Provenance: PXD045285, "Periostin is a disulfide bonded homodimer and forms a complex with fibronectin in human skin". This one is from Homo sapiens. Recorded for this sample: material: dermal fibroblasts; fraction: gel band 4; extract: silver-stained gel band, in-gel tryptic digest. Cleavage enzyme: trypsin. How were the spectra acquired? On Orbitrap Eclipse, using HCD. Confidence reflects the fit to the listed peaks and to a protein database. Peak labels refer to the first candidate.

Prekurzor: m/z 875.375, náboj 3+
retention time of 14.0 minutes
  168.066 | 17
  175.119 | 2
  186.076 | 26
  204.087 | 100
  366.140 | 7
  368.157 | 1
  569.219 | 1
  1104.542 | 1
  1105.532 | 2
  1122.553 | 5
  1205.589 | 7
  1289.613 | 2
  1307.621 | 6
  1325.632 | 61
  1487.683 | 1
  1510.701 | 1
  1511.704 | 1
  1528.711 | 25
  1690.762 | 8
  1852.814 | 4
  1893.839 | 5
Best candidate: unidentified